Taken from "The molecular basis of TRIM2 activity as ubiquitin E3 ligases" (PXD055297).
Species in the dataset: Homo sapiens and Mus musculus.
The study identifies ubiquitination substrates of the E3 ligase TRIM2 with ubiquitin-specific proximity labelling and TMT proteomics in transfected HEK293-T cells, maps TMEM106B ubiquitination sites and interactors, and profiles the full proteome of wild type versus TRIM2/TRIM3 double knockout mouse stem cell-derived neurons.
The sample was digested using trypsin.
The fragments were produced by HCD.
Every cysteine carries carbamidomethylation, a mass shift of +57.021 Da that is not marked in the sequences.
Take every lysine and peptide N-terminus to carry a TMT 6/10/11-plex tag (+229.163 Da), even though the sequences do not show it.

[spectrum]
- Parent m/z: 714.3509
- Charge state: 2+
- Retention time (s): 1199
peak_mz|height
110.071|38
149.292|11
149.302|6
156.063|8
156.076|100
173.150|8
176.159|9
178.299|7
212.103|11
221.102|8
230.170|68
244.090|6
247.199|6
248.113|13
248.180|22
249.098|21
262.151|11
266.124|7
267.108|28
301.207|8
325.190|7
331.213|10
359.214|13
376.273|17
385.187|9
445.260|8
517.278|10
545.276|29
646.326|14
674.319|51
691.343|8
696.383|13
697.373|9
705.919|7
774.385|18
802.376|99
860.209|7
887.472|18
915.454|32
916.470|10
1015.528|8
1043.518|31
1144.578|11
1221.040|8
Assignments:
156.076	y1
385.187	y3
359.214	b1
545.276	b3
674.319	b4
802.376	b5
915.454	b6
1043.518	b7
1144.578	b8
266.124	y2-H2O
267.108	y2-NH3
331.213	a1
517.278	a3
646.326	a4
774.385	a5
887.472	a6
1015.528	a7
110.071	imm(H)
230.170	intact tag
Possible sequences:
- EGEEQLQTQH (confidence 0.99)
Monoisotopic mass: 1426.6891 Da
Precursor error: -1.3 ppm
Termini: one end was not made by the enzyme
Residues whose order the peaks leave open: G2-E3